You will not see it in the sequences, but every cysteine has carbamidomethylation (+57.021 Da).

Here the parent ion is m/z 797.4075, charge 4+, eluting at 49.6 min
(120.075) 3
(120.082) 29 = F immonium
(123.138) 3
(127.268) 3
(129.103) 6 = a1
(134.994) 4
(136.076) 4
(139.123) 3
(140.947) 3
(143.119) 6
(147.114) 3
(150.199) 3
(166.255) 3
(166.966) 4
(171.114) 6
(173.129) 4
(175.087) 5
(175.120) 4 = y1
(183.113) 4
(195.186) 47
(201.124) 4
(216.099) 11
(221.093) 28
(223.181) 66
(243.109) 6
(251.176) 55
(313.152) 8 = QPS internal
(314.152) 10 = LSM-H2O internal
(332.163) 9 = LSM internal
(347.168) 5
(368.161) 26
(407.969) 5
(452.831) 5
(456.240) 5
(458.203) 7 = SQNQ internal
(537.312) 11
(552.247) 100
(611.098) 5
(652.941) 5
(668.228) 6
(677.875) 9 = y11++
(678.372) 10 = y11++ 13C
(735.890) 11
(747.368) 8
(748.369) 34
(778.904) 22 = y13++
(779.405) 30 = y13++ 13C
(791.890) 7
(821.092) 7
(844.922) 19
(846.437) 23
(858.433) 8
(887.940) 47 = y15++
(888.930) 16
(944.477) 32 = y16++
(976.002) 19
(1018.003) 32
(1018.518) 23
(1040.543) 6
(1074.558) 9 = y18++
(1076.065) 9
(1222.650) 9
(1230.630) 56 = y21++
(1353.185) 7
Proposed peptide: (+43.01)-LLSQNQPSQIFLSMSDNFRPVQPLNNR (0.90)
Modified residues: carbamylation on the N-terminus
Calculated mass: 3185.6040 Da
Error: -1.0 ppm
Intensity explained: 29%
Bonds covered: 7 of 26

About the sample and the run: Organism: Homo sapiens. Peptides were produced with trypsin as the protease. Precursor fragmentation: HCD.